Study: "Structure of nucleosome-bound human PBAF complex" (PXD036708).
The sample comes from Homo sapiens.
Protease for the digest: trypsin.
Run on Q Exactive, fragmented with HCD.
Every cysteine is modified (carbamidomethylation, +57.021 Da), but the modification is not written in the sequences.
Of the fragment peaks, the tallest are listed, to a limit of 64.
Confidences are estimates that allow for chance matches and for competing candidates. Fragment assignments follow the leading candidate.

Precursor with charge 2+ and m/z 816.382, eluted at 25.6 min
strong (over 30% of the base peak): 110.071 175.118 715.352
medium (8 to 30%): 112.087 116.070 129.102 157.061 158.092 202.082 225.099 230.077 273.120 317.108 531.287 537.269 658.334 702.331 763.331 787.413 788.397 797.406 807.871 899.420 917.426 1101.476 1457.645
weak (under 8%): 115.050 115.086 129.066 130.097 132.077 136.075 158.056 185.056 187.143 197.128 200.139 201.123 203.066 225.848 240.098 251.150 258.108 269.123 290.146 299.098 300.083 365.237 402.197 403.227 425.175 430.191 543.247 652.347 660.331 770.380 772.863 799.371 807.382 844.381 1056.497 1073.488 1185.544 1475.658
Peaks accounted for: 175.12 (y1), 715.35 (y11²⁺), 317.11 (b3), 1457.65 (b12), 807.87 (p-NH3²⁺), 531.29 (y4), 788.40 (y6), 158.09 (y1-NH3), 202.08 (N(+0.98)N-CO internal), 658.33 (y10²⁺), 537.27 (y8²⁺), 112.09 (imm. R-NH3), 917.43 (y7), 1101.48 (b9), 230.08 (N(+0.98)N internal), 273.12 (y2-NH3), 899.42 (y7-H2O), 240.10 (EQ-H2O internal), 1056.50 (y8-NH3), 1073.49 (a9), 807.38 (p-H2O²⁺), 1185.54 (y9-NH3), 258.11 (EQ internal), 300.08 (b3-NH3), 290.15 (y2), 185.06 (b2-H2O), 203.07 (b2), 660.33 (y5), 844.38 (b7), 772.86 (y12²⁺), 770.38 (y6-H2O), 299.10 (b3-H2O), 402.20 (a4), 430.19 (b4), 543.25 (EREQ internal), 403.23 (y3)
Candidate: SN(+0.98)NLEREQEQLDR [probable]; or SNN(+0.98)LEREQEQLDR [outside chance]
The site of the modification is ambiguous.
Modifications: deamidation on N2; Monoisotopic mass: 1630.7547 Da; Explained intensity: 66%; Cleavages seen: 12 of 12; From protein: Bromodomain-containing protein 7 (BRD7, Q9NPI1); Protein positions: 308-320